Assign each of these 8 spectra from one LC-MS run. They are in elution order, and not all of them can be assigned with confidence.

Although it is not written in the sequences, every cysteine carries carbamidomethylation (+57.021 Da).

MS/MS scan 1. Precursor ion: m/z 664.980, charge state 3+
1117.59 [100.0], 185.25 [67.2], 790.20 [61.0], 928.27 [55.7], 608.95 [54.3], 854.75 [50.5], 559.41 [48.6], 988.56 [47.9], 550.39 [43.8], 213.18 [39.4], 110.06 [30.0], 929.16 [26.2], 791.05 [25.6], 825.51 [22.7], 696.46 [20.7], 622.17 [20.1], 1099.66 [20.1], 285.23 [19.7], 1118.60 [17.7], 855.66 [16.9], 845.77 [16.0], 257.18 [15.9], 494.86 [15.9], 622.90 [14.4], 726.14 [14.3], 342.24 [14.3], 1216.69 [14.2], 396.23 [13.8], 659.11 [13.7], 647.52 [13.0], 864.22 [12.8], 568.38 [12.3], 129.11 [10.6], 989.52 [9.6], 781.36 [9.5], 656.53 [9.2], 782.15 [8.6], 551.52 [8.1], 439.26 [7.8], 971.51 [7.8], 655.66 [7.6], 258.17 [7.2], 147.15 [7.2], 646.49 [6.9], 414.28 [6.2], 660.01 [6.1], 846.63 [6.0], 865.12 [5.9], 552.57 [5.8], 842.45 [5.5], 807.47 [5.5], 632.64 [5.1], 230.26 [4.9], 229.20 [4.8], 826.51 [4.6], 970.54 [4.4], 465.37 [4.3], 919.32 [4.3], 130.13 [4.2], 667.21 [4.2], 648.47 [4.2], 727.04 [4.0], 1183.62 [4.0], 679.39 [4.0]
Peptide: HFEPYSEQEQEERRK selected as M+1 (very strong, 99%)
Intensity explained: 26%; Source protein: Cytochrome c1, heme protein (TGME49_246540, A0A125YTU2); Measured neutral mass: 1991.918 Da (M+1 peak)
Explained peaks:
| m/z | ion |
|---|---|
| 110.06 | imm H |
| 129.11 | y1-H2O |
| 147.15 | y1 |
| 230.26 | y3++ |
| 257.18 | a2 |
| 285.23 | b2 or y2-H2O |
| 396.23 | b3-H2O |
| 414.28 | b3 |
| 494.86 | y11+++ |
| 781.36 | y12-NH3++ or y12-H2O++ |
| 790.20 | y12++ |
| 854.75 | y13++ |
| 928.27 | y14++ |

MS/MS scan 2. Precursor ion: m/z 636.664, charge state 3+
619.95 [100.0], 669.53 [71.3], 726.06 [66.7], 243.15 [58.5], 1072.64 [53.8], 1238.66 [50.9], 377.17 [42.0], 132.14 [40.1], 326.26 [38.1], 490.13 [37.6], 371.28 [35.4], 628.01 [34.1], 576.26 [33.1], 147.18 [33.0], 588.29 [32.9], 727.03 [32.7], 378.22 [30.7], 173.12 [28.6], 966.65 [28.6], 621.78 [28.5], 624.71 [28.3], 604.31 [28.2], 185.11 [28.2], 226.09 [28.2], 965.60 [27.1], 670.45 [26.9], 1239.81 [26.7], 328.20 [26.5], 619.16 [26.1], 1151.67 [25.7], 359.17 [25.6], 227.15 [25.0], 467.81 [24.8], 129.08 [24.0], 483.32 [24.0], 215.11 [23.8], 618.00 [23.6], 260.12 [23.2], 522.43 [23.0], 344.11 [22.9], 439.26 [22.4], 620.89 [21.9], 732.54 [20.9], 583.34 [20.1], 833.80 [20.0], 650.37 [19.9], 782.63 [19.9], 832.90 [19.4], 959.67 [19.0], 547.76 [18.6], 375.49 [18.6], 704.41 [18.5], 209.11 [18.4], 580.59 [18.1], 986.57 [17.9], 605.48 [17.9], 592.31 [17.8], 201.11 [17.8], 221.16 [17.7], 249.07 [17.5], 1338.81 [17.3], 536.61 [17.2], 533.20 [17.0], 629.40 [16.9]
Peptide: NQTIIVSGESGAGKTETSK selected as M+1 (very strong, 99%)
Intensity explained: 39%; Source protein: Myosin J (TGME49_257470, A0A125YHI7); Measured neutral mass: 1906.970 Da (M+1 peak)
Explained peaks:
| m/z | ion |
|---|---|
| 129.08 | y1-H2O |
| 147.18 | y1 |
| 215.11 | a2 |
| 226.09 | b2-NH3 |
| 243.15 | b2 |
| 344.11 | b3 |
| 439.26 | b4-H2O |
| 483.32 | y10++ |
| 547.76 | y11++ |
| 576.26 | y12++ |
| 619.95 | y13++ |
| 669.53 | y14++ or b6 |
| 726.06 | y15++ |
| 732.54 | y7-H2O |
| 782.63 | y16++ |
| 832.90 | y17++ |
| 965.60 | y10 |
| 1151.67 | y12 |
| 1238.66 | y13 |
| 1239.81 | y13 13C |

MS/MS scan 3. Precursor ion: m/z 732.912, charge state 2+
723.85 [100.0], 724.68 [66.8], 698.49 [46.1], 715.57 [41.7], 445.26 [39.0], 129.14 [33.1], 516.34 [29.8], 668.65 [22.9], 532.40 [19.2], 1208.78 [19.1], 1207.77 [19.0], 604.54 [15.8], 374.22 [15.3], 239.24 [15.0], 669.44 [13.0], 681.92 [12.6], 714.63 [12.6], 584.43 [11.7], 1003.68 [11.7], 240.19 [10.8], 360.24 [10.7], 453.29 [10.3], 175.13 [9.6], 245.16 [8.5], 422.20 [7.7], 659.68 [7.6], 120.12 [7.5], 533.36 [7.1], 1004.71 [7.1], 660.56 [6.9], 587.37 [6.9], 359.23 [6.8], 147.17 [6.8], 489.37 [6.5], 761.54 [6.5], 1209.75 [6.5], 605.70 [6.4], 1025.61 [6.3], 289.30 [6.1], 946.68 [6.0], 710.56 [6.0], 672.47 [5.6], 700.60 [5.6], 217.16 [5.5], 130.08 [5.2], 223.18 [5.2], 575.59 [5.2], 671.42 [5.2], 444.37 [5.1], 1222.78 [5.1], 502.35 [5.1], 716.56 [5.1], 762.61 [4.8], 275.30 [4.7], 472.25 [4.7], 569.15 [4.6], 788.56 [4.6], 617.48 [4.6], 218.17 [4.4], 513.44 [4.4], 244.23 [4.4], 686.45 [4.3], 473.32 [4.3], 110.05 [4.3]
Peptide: QKGFGGQTKPIFR selected as M+1 (very strong, 99%)
Intensity explained: 37%; Source protein: Ribosomal protein RPL44 (RPL44, A0A125YNY1); Measured neutral mass: 1463.809 Da (M+1 peak)
Explained peaks:
| m/z | ion |
|---|---|
| 120.12 | imm F |
| 175.13 | y1 |
| 239.24 | b2-H2O |
| 444.37 | b4-NH3 |
| 445.26 | y7++ |
| 502.35 | y9++ |
| 532.40 | y4 |
| 533.36 | y4 13C |
| 604.54 | y11++ |
| 668.65 | y12++ |
| 686.45 | b7-NH3 |
| 723.85 | p-H2O++ |
| 761.54 | y6 |
| 946.68 | y8 |
| 1003.68 | y9 |
| 1004.71 | y9 13C |
| 1207.77 | y11 |

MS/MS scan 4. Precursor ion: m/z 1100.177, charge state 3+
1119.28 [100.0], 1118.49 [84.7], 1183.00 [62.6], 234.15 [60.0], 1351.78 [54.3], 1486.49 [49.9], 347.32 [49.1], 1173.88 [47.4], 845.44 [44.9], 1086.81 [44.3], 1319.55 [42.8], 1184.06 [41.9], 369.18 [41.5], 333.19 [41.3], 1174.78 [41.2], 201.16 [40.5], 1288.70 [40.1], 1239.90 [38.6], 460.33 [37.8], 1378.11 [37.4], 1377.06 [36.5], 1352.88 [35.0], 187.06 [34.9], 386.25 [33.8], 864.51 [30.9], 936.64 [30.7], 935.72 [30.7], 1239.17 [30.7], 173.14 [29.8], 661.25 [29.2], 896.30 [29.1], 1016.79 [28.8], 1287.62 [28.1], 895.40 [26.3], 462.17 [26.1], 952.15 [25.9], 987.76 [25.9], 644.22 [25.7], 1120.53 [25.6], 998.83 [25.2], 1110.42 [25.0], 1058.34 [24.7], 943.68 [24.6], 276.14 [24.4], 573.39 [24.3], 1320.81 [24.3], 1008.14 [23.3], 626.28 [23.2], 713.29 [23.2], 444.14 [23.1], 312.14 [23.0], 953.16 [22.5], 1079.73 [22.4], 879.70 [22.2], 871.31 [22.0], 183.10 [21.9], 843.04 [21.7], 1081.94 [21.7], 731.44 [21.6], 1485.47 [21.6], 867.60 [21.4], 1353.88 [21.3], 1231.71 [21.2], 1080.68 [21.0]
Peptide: EAEGCDCLQGFQ[Deamidated]ITHSLGGGTGSGM[Oxidation]GTLLISK (moderate, 65%); else EAEGCDCLQGFQITHSLGGGTGSGM[Oxidation]GTLLISK selected as M+1 (very weak, 5%); else EAEGCDCLQ[Deamidated]GFQITHSLGGGTGSGM[Oxidation]GTLLISK (very weak, 5%); else other (very weak, 25%)
Measured neutral mass: 3297.509 Da
Explained peaks (first sequence):
| m/z | ion |
|---|---|
| 173.14 | a2 |
| 183.10 | b2-H2O |
| 201.16 | b2 |
| 234.15 | y2 |
| 312.14 | b3-H2O |
| 347.32 | y3 |
| 369.18 | b4-H2O |
| 460.33 | y4 |
| 573.39 | y5 |
| 644.22 | b6-H2O |
| 731.44 | y7 |
| 895.40 | y19++ |
| 935.72 | y9 |
| 952.15 | y20++ |
| 1016.79 | y21++ |
| 1079.73 | y11 |
| 1118.49 | y23++ |
| 1120.53 | b10 |
| 1239.17 | y25++ |
| 1319.55 | y26++ |
| 1351.78 | y15 |
| 1352.88 | y15 13C |
| 1377.06 | y27++ |
| 1485.47 | y29++ |

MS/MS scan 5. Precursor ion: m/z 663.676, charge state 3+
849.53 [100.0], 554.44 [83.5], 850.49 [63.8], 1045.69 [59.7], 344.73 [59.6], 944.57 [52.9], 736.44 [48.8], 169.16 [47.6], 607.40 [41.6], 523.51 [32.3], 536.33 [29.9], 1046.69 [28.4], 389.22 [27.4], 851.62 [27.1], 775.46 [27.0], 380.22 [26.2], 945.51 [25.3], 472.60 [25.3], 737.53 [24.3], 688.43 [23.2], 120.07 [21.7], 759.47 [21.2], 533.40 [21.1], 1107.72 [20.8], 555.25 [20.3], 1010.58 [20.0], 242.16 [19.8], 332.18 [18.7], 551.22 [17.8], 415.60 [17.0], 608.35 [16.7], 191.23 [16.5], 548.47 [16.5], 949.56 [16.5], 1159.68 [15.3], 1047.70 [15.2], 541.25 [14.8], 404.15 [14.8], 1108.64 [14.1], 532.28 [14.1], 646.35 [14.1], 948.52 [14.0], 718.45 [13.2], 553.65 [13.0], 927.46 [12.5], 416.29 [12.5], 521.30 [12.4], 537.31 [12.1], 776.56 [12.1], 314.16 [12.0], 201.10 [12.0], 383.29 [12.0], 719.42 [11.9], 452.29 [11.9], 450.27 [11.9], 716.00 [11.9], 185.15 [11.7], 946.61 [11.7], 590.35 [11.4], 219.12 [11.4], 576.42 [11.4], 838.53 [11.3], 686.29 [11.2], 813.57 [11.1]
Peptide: IQN[Deamidated]AIM[Oxidation]AANPVLEAFGNAK (strong, 95%)
Intensity explained: 53%; Source protein: Myosin-A (O00934); Measured neutral mass: 1988.006 Da
Explained peaks:
| m/z | ion |
|---|---|
| 120.07 | imm F |
| 242.16 | b2 |
| 332.18 | y3 |
| 344.73 | b6++ |
| 389.22 | y4 |
| 521.30 | b10++ |
| 523.51 | y10++ |
| 536.33 | y5 |
| 537.31 | y5 13C |
| 590.35 | y6-NH3 |
| 607.40 | y6 |
| 608.35 | y6 13C |
| 688.43 | b6 |
| 718.45 | y7-H2O or b14-H2O++ |
| 736.44 | y7 |
| 737.53 | y7 13C |
| 759.47 | b7 |
| 849.53 | y8 |
| 850.49 | y8 13C |
| 944.57 | b9 |
| 945.51 | b9 13C |
| 948.52 | y9 |
| 1045.69 | y10 |
| 1046.69 | y10 13C |
| 1159.68 | y11 |

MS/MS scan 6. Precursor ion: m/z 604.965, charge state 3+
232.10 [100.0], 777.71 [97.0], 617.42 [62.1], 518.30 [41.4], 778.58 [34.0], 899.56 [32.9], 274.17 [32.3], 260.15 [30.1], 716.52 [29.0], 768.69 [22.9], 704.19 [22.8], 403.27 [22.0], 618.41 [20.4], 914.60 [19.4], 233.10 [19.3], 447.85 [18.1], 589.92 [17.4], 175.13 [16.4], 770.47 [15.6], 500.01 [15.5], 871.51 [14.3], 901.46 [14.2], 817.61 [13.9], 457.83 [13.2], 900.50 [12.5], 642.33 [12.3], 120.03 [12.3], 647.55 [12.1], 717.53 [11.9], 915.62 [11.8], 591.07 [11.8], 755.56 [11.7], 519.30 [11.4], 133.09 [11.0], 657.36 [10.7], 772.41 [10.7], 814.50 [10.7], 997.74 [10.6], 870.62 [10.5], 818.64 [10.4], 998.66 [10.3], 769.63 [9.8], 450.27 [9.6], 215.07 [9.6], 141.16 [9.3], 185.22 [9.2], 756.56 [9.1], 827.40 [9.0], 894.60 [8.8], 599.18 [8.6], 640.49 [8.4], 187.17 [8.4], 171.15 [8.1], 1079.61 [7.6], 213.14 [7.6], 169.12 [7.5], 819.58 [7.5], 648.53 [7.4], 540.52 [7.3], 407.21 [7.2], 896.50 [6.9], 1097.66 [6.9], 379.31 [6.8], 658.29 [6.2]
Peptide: CVFLDLEPTVVDEVR + a sodium ion in place of a proton (+21.982 Da) (site open) (strong, 90%)
Source protein: Tubulin alpha chain (P10873); Measured neutral mass: 1811.873 Da
Explained peaks:
| m/z | ion |
|---|---|
| 120.03 | imm F |
| 133.09 | a1 |
| 175.13 | y1 |
| 232.10 | a2 |
| 260.15 | b2 |
| 274.17 | y2 |
| 379.31 | a3 |
| 403.27 | y3 |
| 407.21 | b3 |
| 450.27 | b7++ |
| 457.83 | y8++ |
| 518.30 | y4 |
| 519.30 | y4 13C |
| 540.52 | b9-H2O++ |
| 589.92 | b10-H2O++ |
| 617.42 | y5 |
| 618.41 | y5 13C |
| 647.55 | y11++ |
| 657.36 | b5 |
| 704.19 | y12++ |
| 716.52 | y6 |
| 717.53 | y6 13C |
| 770.47 | b6 |
| 777.71 | y13++ |
| 817.61 | y7 |
| 896.50 | y8-H2O |
| 899.56 | b7 |
| 900.50 | b7 13C |
| 914.60 | y8 |
| 915.62 | y8 13C |
| 1079.61 | b9-H2O |
| 1097.66 | b9 |

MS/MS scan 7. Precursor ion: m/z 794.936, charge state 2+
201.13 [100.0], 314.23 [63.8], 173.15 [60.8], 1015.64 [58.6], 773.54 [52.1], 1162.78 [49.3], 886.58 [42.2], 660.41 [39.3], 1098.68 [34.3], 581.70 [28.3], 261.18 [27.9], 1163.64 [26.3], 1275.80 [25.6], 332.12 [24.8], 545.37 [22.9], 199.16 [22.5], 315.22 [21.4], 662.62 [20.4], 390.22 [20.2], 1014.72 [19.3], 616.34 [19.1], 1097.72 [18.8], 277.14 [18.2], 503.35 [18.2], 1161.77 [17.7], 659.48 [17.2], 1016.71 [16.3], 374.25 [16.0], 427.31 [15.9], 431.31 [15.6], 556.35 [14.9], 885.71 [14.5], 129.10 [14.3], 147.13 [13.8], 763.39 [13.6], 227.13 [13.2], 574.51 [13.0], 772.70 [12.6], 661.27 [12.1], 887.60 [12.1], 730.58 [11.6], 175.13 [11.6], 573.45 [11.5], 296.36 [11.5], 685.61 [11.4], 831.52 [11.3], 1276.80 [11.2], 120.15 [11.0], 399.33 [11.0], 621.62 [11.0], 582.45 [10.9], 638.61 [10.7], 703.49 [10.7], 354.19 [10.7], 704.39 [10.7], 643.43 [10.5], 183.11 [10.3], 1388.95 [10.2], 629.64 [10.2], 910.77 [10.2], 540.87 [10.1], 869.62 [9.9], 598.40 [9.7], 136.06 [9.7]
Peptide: TVLIM[Oxidation]ELIN[Deamidated]NVANK (strong, 90%); else TVLIM[Oxidation]ELINN[Deamidated]VANK (very weak, 10%)
Intensity explained: 61%; Source protein: ATP synthase subunit beta (ATPB, A0A125YYY5); Measured neutral mass: 1587.857 Da
Explained peaks (first sequence):
| m/z | ion |
|---|---|
| 129.10 | y1-H2O |
| 147.13 | y1 |
| 173.15 | a2 |
| 183.11 | b2-H2O |
| 201.13 | b2 |
| 261.18 | y2 |
| 296.36 | b3-H2O |
| 314.23 | b3 or y3-H2O |
| 332.12 | y3 |
| 399.33 | a4 |
| 427.31 | b4 |
| 431.31 | y4 |
| 545.37 | y5 |
| 556.35 | b5-H2O |
| 574.51 | b5 |
| 638.61 | y11++ |
| 643.43 | y6-NH3 |
| 660.41 | y6 |
| 661.27 | y6 13C |
| 703.49 | b6 |
| 773.54 | y7 |
| 886.58 | y8 |
| 887.60 | y8 13C |
| 1015.64 | y9 |
| 1016.71 | y9 13C |
| 1162.78 | y10 |
| 1163.64 | y10 13C |
| 1275.80 | y11 |
| 1276.80 | y11 13C |
| 1388.95 | y12 |

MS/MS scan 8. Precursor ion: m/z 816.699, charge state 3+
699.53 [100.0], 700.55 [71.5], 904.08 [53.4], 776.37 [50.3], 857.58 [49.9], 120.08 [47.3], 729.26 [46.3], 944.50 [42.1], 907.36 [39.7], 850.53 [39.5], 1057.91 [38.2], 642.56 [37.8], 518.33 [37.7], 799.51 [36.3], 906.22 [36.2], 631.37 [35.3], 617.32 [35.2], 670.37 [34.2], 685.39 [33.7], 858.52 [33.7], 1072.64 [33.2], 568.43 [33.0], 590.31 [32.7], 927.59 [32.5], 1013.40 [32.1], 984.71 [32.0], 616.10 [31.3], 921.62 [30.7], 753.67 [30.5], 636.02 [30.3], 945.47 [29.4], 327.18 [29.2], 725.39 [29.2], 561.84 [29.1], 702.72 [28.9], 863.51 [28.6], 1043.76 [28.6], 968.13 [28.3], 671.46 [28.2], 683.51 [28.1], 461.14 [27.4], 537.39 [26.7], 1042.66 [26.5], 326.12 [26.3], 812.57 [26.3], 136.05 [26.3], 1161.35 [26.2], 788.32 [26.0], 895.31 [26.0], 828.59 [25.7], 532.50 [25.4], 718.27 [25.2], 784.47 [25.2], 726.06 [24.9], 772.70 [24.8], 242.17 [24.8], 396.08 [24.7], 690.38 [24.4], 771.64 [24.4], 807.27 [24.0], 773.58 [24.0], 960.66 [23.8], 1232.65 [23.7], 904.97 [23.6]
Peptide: GPCVDLPGFLCCGASGN[Deamidated]SYFLR (moderate, 75%); else other (very weak, 25%)
Measured neutral mass: 2447.075 Da
Explained peaks:
| m/z | ion |
|---|---|
| 120.08 | imm F |
| 136.05 | imm Y |
| 642.56 | b6 |
| 685.39 | y5 |
| 753.67 | y13++ |
| 857.58 | y7 |
| 858.52 | y7 13C |
| 904.08 | y16++ |
| 944.50 | y8 |
| 945.47 | y8 13C |
| 960.66 | y17++ |
| 1072.64 | y10 |
| 1232.65 | y11 |

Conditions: Biological source: Toxoplasma gondii. Digestion enzyme: trypsin. Acquired on Orbitrap Eclipse. Fragment tolerance: 0.5 m/z.